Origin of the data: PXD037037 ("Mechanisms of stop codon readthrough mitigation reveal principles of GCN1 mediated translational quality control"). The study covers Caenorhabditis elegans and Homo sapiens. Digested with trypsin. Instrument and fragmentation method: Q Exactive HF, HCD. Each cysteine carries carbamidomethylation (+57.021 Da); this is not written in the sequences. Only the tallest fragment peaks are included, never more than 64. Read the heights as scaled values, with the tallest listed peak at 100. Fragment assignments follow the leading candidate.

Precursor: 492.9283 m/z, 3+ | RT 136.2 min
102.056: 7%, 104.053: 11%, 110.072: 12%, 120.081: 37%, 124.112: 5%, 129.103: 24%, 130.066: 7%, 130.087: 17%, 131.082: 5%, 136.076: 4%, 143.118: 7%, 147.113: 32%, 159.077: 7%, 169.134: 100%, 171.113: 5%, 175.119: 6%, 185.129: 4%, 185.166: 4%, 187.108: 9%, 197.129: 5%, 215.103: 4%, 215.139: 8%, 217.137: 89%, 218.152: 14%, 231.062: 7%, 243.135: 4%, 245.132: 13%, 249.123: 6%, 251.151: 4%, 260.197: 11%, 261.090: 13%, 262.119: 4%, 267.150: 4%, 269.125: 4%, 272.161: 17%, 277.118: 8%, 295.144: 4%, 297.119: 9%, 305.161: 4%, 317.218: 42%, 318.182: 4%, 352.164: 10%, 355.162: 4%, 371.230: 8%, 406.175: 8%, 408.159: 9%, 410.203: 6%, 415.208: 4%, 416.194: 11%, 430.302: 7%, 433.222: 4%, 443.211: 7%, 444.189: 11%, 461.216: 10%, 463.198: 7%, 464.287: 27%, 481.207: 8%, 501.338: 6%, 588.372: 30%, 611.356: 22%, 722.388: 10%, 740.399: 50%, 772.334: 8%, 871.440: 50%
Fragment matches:
147.113 → y1 +K
218.152 → y2 +A
317.218 → y3 +V
430.302 → y4 +L
501.338 → y5 +A
588.372 → y6 +S
461.216 → b5
129.103 → y1-H2O
130.087 → y1-NH3
297.119 → b4-NH3
444.189 → b5-NH3
772.334 → b8-H2O
433.222 → a5
262.119 → internal-GGF
272.161 → internal-SAL
371.230 → internal-VSAL
120.081 → imm F
Potential peptides:
* QAGGFVDDVSALVAK (confident)
PTMs: none
Monoisotopic mass: 1475.7620 Da
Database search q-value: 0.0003
Precursor neutral mass: 1475.763 Da
Order taken from the database: Q1-F5, V6-V9
Likely interfering peptide: IMEFFGLK, 2+, precursor 492.77. Ions: b2 245.132, y2 260.197, y4 464.287, y5 611.356, y6 740.399, y7 871.440